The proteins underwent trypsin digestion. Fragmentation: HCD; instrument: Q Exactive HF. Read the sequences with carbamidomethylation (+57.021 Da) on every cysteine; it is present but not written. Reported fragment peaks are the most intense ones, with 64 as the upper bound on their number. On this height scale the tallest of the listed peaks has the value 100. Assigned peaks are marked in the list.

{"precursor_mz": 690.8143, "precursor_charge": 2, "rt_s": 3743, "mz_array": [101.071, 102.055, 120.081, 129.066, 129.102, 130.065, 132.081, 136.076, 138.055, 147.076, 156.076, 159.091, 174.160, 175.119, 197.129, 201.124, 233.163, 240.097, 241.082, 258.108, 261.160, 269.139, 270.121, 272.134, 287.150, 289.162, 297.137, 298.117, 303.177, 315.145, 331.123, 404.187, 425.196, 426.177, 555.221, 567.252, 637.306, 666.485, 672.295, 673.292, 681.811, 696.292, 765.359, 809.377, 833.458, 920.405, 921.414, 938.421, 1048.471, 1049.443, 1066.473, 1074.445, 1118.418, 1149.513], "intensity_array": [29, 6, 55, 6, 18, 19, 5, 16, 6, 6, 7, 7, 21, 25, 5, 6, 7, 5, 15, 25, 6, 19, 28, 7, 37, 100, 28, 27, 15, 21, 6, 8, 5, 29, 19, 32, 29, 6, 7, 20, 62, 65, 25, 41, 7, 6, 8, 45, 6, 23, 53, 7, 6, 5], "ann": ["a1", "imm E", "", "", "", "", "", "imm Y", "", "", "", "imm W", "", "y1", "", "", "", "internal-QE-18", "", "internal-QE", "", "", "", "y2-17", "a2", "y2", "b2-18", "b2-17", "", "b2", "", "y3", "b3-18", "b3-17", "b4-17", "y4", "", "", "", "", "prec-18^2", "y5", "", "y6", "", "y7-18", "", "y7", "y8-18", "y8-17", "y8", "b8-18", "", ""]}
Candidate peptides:
1. QWQEIEYDNR	near certain, 99%
Formula: C60H85N17O21
Bonds covered: 8 of 9
Observed mass: 1379.614 Da
Residues whose order the peaks leave open: Q1-W2